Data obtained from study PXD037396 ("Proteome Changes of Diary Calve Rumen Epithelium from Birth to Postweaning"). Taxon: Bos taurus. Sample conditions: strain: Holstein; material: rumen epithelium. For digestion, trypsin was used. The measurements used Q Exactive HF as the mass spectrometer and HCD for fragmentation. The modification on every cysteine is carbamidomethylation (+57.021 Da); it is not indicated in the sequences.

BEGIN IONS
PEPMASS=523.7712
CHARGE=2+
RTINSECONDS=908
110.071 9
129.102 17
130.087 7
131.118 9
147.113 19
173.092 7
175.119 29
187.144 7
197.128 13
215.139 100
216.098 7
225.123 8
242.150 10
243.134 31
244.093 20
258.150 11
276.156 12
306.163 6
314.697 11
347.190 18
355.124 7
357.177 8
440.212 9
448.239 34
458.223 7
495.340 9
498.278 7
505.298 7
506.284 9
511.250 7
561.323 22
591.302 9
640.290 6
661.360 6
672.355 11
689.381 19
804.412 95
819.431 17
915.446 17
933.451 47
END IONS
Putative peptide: LEDQLTAEK
Conf.: high, 99%
Close rivals: none in contention
PTMs: none
Calculated mass: 1045.5292 Da
Matched intensity: 73%
Bond coverage: 8 of 8
Cleavage: one end was not made by the enzyme
Fragment matches: 147.113 is y1 | 276.156 is y2 | 347.190 is y3 | 448.239 is y4 | 561.323 is y5 | 689.381 is y6 | 804.412 is y7 | 933.451 is y8 | 243.134 is b2 | 129.102 is y1-H2O | 130.087 is y1-NH3 | 672.355 is y6-NH3 | 915.446 is y8-H2O | 458.223 is y8-H2O 2+ | 225.123 is b2-H2O | 215.139 is a2 | 173.092 is internal TA | 216.098 is internal DQ-CO | 242.150 is internal QL | 244.093 is internal DQ | 357.177 is internal DQL